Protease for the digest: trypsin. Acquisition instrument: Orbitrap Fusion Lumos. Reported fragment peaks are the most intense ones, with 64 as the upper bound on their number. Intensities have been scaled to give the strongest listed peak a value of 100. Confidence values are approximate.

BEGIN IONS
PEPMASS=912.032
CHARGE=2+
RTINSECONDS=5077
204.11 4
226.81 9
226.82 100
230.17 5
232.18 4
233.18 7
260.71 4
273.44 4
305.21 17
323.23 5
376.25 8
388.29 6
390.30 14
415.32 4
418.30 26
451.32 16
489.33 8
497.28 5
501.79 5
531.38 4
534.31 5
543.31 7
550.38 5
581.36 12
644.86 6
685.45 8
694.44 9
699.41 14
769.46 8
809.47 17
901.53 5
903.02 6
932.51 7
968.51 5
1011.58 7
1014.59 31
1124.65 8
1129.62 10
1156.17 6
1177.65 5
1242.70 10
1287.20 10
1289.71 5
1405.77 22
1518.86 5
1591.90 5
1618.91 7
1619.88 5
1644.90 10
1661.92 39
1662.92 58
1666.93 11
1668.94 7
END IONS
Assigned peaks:
mz,ion
305.21,tag ion
390.30,a(1)
418.30,b(1)
581.36,b(2)
694.44,b(3)
699.41,y(6)
809.47,b(4)
903.02,precursor-H2O++
1014.59,y(9)
1124.65,b(7)
1129.62,y(10)
1242.70,y(11)
1405.77,y(12)
Rank 1: [TMTpro]-LYLDTTLPLTVNR (prob. 99%)
PTMs: a TMTpro tag on the N-terminus
Chemical formula: C77[13C]7H140N18[15N]2O24
Share of listed intensity explained: 31%
Bonds covered: 5 of 12